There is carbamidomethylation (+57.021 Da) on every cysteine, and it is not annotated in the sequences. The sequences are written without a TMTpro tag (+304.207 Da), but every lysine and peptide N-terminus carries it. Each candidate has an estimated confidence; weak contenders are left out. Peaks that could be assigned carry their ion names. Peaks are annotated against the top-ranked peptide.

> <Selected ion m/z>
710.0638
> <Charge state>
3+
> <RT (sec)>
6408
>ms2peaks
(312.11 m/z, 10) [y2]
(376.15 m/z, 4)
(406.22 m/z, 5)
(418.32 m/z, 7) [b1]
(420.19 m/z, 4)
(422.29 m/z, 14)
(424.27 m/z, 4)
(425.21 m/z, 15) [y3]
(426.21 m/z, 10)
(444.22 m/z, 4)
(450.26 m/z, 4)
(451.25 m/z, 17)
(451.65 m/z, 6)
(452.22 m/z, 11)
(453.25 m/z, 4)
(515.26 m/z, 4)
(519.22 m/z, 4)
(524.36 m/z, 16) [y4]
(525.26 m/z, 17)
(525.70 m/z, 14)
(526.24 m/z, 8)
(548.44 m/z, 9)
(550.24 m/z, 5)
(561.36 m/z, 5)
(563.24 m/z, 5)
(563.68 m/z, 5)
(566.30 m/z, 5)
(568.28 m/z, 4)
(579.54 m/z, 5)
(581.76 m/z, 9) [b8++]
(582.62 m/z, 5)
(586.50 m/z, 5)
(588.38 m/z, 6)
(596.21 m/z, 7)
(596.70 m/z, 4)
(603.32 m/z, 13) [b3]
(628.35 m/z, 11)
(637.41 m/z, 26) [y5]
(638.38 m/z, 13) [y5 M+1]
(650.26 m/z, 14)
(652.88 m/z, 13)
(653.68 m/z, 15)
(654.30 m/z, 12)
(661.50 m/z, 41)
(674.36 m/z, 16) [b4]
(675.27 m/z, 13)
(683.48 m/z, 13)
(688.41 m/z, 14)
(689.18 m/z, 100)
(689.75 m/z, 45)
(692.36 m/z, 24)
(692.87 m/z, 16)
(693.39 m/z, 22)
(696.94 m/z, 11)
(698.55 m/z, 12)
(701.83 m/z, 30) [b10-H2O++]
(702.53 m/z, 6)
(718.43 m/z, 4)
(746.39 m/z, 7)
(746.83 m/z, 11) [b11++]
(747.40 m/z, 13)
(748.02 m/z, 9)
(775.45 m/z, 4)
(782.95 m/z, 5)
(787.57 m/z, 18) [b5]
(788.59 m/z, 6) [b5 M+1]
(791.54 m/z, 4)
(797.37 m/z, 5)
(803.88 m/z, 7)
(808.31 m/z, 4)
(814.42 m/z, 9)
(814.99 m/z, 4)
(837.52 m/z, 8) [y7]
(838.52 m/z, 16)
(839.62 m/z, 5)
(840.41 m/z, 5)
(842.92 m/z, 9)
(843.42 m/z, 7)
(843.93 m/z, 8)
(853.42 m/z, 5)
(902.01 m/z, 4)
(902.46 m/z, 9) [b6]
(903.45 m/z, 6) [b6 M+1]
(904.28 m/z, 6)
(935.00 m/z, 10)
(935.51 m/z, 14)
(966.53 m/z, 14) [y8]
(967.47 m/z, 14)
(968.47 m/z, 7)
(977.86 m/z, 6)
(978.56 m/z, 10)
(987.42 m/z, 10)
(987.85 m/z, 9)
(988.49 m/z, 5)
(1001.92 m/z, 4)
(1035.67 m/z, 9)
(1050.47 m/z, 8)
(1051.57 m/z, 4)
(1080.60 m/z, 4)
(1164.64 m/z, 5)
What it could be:
- LGQALDM[Oxidation]LEEALVLHR, strong, 90%
Modified residues: oxidation on M7
Theoretical neutral mass: 2127.1683 Da
Matched intensity: 21%
Bond coverage: 11 of 15
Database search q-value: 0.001
Protein: AAA+ ATPase domain-containing protein (KY5_5107c, A0A291QFB1)
Residues: 778-793
Organism: Streptomyces formicae

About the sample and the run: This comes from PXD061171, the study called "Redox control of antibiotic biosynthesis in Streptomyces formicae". Organism: Streptomyces formicae. The enzyme used for digestion was trypsin. Spectra were recorded on Orbitrap Eclipse using CID fragmentation. Fragments were measured at unit resolution, so match them within 0.5 m/z.